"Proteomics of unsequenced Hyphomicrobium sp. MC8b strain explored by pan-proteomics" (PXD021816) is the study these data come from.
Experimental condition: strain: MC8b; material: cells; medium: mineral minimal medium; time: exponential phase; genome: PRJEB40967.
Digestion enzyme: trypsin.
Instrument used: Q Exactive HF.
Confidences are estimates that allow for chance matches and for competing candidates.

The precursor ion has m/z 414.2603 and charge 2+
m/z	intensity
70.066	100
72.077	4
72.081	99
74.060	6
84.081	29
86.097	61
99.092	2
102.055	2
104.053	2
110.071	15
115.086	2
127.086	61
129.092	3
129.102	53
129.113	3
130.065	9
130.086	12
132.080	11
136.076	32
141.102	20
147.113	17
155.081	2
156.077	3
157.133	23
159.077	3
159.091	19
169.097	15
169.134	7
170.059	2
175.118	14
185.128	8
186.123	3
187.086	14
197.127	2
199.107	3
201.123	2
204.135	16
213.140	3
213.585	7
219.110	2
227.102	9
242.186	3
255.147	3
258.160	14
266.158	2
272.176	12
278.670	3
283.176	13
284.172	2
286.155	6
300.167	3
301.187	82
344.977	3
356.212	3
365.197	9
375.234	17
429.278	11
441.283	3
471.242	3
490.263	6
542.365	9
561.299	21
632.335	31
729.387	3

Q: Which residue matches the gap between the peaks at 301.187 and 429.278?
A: Taking the difference yields 128.091, in agreement with lysine (K), residue mass 128.095.

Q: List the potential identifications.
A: VWLKPGK
Posterior probability: 95%

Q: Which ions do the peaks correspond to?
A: P immonium = 70.066; V immonium = 72.081; K-NH3 immonium = 84.081; L/I immonium = 86.097; PG-CO internal = 127.086; y1-H2O = 129.102; y1-NH3 = 130.086; y1 = 147.113; PG internal = 155.081; W immonium = 159.091; y2-H2O = 186.123; y2 = 204.135; LK internal = 242.186; a2 = 258.160; y3-H2O = 283.176; b2 = 286.155; y3 = 301.187; y6-NH3^2 = 356.212; y4 = 429.278; y5 = 542.365
Looks chimeric with: VPAADSIR [z=2] - y1 = 175.118; b2 = 197.127; y3 = 375.234; y4 = 490.263; y5 = 561.299; y6 = 632.335; y7 = 729.387